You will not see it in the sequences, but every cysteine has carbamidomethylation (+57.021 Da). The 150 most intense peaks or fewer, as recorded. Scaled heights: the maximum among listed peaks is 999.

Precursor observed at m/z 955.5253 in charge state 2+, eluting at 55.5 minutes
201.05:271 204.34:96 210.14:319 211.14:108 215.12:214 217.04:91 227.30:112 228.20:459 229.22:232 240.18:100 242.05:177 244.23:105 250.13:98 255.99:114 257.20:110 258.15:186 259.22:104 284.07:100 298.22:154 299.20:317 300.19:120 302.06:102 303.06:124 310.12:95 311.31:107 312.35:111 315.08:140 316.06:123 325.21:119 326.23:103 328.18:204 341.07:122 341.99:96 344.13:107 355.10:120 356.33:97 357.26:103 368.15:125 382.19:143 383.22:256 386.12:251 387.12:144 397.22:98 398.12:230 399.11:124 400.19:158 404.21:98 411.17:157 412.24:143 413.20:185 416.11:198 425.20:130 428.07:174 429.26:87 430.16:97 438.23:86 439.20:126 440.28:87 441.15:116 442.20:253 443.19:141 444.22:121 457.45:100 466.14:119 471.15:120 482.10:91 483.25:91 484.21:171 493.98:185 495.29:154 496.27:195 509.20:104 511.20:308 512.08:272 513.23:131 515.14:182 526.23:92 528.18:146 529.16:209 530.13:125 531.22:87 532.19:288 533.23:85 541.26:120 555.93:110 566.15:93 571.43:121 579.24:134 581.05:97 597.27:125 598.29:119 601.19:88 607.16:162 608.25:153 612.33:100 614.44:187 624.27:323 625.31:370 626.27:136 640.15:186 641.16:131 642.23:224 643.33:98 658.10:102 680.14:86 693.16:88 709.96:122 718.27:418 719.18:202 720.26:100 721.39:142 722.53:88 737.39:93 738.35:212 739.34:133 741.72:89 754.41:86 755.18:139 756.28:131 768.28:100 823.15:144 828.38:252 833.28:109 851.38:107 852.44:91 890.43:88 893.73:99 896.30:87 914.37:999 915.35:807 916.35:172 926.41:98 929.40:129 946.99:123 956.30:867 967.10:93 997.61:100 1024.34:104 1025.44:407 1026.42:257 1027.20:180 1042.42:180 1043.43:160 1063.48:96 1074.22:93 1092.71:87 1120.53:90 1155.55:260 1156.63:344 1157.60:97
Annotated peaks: 404.21: y3+ +EQK; 532.19: y4+ +Q; 718.27: y5+ +W; 914.37: y7+ +PV; 1042.42: y8+ +Q; 1155.55: y9+ +L; 228.20: b2+ +IN; 299.20: b3+ +A; 428.07: b4+ +E; 529.16: b5+ +T; 642.23: b6+ +L; 1025.44: y8-NH3+; 210.14: b2-H2O+; 511.20: b5-H2O+; 624.27: b6-H2O+; 625.31: b6-NH3+; 737.39: b7-H2O+; 738.35: b7-NH3+; 851.38: b8-NH3+; 400.19: a4+; 533.23: y4+ M+1; 626.27: b6-NH3+ M+1; 643.33: b6+ M+1; 719.18: y5+ M+1; 739.34: b7-NH3+ M+1; 1026.42: y8-NH3+ M+1
Peptide call: INAETLLLQPVWQEQK
Confidence: very strong
PTMs: none; Organism: Bacillus subtilis; Neutral mass: 1909.036 Da; Order taken from the database: I1-N2, P10-V11, E14-K16

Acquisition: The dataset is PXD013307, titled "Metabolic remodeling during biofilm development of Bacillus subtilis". The origin of the sample is Bacillus subtilis subsp. subtilis NCIB 3610 = ATCC 6051 = DSM 10. Sample details: strain: NCIB 3610; material: pellicle biofilm cells; time: 28 h. Proteins were proteolysed with trypsin. Frag. method: HCD. Fragment m/z values are accurate only to about 0.5.